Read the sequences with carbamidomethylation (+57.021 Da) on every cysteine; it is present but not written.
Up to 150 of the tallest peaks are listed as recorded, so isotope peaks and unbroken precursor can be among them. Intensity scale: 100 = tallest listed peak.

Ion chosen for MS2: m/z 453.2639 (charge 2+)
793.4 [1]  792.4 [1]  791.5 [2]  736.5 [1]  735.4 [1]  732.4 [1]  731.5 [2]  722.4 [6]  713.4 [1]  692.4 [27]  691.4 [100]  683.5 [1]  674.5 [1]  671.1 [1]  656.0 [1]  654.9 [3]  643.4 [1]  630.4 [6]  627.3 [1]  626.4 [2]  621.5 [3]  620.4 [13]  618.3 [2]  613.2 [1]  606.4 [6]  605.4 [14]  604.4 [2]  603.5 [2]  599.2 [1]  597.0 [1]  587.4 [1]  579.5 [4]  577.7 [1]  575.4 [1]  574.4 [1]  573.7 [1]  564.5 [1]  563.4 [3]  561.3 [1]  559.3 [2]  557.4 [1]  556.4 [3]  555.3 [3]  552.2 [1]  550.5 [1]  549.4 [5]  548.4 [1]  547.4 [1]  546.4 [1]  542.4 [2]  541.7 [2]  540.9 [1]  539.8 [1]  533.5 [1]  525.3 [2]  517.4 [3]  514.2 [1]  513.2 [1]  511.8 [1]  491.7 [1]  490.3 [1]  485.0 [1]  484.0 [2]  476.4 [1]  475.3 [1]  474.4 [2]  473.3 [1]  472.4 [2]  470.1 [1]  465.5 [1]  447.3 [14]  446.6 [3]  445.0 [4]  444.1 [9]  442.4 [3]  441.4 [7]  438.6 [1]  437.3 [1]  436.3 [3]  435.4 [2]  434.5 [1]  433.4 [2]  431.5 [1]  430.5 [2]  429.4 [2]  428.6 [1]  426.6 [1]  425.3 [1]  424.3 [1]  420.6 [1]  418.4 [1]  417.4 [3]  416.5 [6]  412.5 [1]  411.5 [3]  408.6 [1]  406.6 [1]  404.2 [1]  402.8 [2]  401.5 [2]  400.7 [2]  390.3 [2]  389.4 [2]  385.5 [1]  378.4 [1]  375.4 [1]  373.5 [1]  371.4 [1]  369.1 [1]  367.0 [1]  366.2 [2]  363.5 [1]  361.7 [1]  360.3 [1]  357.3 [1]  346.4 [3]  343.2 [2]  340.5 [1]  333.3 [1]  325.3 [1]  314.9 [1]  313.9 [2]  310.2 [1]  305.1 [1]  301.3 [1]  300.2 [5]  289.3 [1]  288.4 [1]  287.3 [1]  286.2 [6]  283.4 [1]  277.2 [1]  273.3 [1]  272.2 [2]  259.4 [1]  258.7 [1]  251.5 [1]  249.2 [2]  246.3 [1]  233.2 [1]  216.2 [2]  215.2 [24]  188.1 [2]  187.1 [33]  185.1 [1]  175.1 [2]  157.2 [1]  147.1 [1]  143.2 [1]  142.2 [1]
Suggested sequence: TIAGFQLR
Confidence: 0.99
Modifications: none; Molecular formula: C41H68N12O11; Precursor error: +0.2 ppm; Share of listed intensity explained: 49%; Bond coverage: 5 of 7; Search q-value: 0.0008; Observed mass: 904.513 Da
Annotated peaks:
187.1 → a2
215.2 → b2
286.2 → b3
346.4 → y6 2+
402.8 → y7 2+
444.1 → precursor-H2O 2+
563.4 → y4
564.5 → y4 iso1
620.4 → y5
621.5 → y5 iso1
691.4 → y6
692.4 → y6 iso1
731.5 → b7
732.4 → b7 iso1

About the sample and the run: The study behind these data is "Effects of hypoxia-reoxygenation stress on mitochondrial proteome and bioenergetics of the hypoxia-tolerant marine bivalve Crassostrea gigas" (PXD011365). Source species: Magallana gigas. Sample conditions: material: gill mitochondria; extract: phosphoprotein-enriched mitochondrial proteins. Enzyme used for proteolysis: trypsin. Fragments were measured at unit resolution, so match them within 0.5 m/z.